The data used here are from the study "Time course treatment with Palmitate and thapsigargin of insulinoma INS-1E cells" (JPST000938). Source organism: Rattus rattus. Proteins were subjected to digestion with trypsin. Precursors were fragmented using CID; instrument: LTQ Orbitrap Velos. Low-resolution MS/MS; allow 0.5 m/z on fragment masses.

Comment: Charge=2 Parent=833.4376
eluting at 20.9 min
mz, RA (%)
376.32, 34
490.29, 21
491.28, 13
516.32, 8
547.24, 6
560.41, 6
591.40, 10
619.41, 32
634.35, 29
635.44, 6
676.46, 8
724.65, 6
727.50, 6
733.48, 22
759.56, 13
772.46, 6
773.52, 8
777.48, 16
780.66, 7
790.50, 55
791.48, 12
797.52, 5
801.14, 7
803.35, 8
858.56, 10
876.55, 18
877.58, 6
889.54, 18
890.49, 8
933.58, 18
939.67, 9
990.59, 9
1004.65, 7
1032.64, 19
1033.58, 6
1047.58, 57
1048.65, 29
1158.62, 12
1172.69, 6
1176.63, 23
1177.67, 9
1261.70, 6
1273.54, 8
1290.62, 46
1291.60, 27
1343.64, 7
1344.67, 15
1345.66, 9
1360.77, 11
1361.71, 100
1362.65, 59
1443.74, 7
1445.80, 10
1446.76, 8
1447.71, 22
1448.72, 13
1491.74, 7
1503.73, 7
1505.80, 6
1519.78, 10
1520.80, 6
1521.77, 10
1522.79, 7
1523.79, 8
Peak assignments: {"547.24": "y5", "634.35": "y6 +S", "733.48": "y7 +V", "790.50": "y8 +G", "889.54": "y9 +V", "990.59": "y10 +T", "1047.58": "y11 +G", "1176.63": "y12 +E", "1290.62": "y13 +N", "376.32": "b1 +[iTRAQ8plex]-A", "490.29": "b2 +N", "619.41": "b3 +E", "676.46": "b4 +G", "777.48": "b5 +T", "876.55": "b6 +V", "933.58": "b7 +G", "1032.64": "b8 +V", "1261.70": "b11 +SAA", "1491.74": "b13 +TE", "772.46": "y8-H2O", "773.52": "y8-NH3", "1158.62": "y12-H2O", "759.56": "b5-H2O", "858.56": "b6-H2O", "1172.69": "b10-H2O", "591.40": "a3", "1004.65": "a8", "635.44": "y6 iso1", "791.48": "y8 iso1", "877.58": "b6 iso1", "890.49": "y9 iso1", "1033.58": "b8 iso1", "1048.65": "y11 iso1", "1177.67": "y12 iso1", "1291.60": "y13 iso1"}
Match: [iTRAQ8plex]-ANEGTVGVSAATER 99%
PTMs: an iTRAQ 8-plex tag on the N-terminus; Chemical formula: C61[13C]7H116N21[15N]O26; Precursor mass error: -1.8 ppm; Bonds covered: 11 of 13; From protein: Alkaline phosphatase, tissue-nonspecific isozyme (Alpl, P08289); Position in protein: 123-136